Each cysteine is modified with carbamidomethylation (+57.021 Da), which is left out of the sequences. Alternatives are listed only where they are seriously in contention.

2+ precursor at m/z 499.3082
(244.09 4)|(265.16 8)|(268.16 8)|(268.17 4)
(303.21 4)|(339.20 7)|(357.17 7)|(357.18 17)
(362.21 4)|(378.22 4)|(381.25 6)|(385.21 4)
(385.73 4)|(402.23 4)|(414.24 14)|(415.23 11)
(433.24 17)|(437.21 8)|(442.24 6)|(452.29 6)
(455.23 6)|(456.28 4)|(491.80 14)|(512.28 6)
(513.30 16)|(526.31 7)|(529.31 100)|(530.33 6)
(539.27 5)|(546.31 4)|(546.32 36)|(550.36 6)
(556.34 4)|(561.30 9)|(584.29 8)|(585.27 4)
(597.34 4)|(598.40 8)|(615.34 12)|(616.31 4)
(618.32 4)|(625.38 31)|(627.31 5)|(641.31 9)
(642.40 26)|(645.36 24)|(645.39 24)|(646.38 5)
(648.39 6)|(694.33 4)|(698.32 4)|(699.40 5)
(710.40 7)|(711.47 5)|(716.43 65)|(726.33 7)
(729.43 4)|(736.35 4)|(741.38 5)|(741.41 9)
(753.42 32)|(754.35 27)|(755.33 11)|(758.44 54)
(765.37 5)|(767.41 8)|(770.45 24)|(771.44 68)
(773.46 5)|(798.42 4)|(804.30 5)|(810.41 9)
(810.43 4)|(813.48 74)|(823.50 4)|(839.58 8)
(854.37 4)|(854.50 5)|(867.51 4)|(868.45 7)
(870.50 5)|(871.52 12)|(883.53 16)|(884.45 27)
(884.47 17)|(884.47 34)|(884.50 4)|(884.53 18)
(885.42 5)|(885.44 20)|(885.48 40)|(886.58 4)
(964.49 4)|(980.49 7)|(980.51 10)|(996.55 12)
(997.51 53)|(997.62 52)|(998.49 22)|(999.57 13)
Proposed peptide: IAPAVLASQK (confidence 0.99)
Monoisotopic mass: 996.5968 Da | Backbone bonds with an ion: 7 of 9 | Neutral mass: 996.602 Da | Order not fixed by the main ion series: S8-K10
Peak labels:
813.48: y8
716.43: y7
546.32: y5
645.39: y6
884.53: y9
433.24: y4
415.23: y4-H2O
452.29: b5
699.40: y7-NH3
867.51: y9-NH3
362.21: y3

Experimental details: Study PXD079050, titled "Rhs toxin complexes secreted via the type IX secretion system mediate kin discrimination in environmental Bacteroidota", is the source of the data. The specimen is from Chryseobacterium nematophagum. Conditions of this sample: material: culture supernatant (secreted proteins); time: overnight culture; extract: TCA precipitation. Proteolysis: trypsin. MS used: timsTOF HT.